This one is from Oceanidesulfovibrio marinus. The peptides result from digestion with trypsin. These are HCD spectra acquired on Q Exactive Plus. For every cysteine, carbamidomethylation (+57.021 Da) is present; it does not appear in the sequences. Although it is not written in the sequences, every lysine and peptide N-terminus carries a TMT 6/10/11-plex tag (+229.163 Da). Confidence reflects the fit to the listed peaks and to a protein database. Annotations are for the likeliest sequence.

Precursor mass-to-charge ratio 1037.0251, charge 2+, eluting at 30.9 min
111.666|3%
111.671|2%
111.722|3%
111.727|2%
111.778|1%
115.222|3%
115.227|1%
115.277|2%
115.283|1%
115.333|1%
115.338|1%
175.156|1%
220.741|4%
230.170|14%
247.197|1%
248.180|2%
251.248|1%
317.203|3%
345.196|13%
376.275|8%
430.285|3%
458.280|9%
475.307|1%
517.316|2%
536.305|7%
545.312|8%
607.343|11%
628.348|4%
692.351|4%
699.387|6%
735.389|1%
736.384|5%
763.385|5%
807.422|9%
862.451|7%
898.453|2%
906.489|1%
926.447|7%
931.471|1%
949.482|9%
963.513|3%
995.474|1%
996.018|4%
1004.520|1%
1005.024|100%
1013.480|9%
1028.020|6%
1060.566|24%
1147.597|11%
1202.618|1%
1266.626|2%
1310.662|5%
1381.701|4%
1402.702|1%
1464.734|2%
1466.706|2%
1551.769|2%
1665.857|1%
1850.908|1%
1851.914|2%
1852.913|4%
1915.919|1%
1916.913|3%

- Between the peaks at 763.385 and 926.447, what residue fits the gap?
  The observed gap, 163.062, agrees with the residue mass of tyrosine (Y), 163.063.

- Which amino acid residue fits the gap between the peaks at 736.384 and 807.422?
  The gap comes to 71.038. The residue that fits is alanine (A), residue mass 71.037.

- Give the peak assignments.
  y(1) +K at 376.275, y(2) +C at 536.305, y(3) +A at 607.343, y(4) +E at 736.384, y(5) +A at 807.422, y(6) +V at 906.489, y(7) +G at 963.513, y(8) +P at 1060.566, y(9) +S at 1147.597, y(10) +Y at 1310.662, y(11) +A at 1381.701, b(1) +D at 345.196, b(2) +L at 458.280, b(3) +S at 545.312, b(4) +M[+15.9949] at 692.351, b(5) +A at 763.385, b(6) +Y at 926.447, b(7) +S at 1013.480, b(10) +PGV at 1266.626, b(12) +AE at 1466.706, y(12)-CH4SO at 1464.734, y(13)-CH4SO at 1551.769, b(4)-CH4SO at 628.348, b(5)-CH4SO at 699.387, b(6)-CH4SO at 862.451, b(7)-CH4SO at 949.482, b(7)-H2O at 995.474, b(10)-CH4SO at 1202.618, b(12)-CH4SO at 1402.702, a(1) at 317.203, a(2) at 430.285, a(3) at 517.316, a(5) at 735.389, a(6) at 898.453, precursor-CH4SO++ at 1005.024, precursor-H2O++ at 1028.020, intact tag at 230.170

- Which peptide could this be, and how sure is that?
  DLSM[+15.9949]AYSPGVAEACK 0.99

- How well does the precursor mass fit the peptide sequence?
  Calculated m/z 1037.0235 implies an error of +1.6 ppm.

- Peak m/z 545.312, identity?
  Peak at m/z 545.312, assigned b(3): the first 3 residues (DLS), charge 1+.

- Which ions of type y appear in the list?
  y1, y2, y3, y4, y5, y6, y7, y8, y9, y10 and y11.

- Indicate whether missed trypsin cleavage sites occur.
  Missed cleavages: none.